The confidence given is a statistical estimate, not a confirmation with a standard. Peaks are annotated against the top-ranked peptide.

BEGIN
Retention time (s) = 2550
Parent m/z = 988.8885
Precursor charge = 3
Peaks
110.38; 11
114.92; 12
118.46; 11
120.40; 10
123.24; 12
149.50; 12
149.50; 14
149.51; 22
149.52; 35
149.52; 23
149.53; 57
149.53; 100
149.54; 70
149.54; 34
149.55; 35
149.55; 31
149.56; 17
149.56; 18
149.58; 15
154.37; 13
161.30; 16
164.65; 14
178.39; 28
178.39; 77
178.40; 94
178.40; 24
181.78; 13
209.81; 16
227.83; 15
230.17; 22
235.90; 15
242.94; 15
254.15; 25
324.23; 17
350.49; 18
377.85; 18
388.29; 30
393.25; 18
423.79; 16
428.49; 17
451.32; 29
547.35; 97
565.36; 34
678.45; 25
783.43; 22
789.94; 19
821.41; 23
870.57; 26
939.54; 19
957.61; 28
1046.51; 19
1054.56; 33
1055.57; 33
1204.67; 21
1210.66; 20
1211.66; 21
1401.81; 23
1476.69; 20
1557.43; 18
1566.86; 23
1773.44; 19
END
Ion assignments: 451.32 y1 +K[TMTpro]; 565.36 y2 +N; 678.45 y3 +L; 939.54 y6 +SSS; 1054.56 y7 +D; 1210.66 y9 +GV; 547.35 b2 +NK[TMTpro]; 870.57 b5 +PLL; 957.61 b6 +S; 1055.57 y7 isotope; 1211.66 y9 isotope
Peptide call: NK[TMTpro]PLLSINTDPGVTGVDSSSLNK[TMTpro]
Confidence: 90%
Alternatives: none
PTMs: a TMTpro tag on K2 and a TMTpro tag on K23 | Molecular formula: C116[13C]14H220N30[15N]4O43 | Calculated mass: 2963.6425 Da | Precursor error: +0.4 ppm | Intensity explained: 22% | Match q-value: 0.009 | From protein: Regulator of calcineurin 2 (RCN2, Q12044) | Protein positions: 124-146 | Protein's organism: Saccharomyces cerevisiae | Precursor neutral mass: 2963.644 Da | Order taken from the database: N1-K2, P3-L5, I7-T14, G15-V16

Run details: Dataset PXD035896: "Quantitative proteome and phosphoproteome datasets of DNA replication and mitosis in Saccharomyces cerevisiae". The sample derives from Saccharomyces cerevisiae. The study profiles proteome and phosphoproteome changes during S-phase progression and mitotic arrest in budding yeast. Triplicate cultures were synchronized in G1 with alpha factor and released into fresh medium (harvested at 30 and 40 min, early and late S-phase) or into nocodazole (harvested at 90 min, mitotic arrest). Samples were multiplexed with TMT isobaric tags. Digestion enzyme: trypsin. Fragment ions were generated by HCD.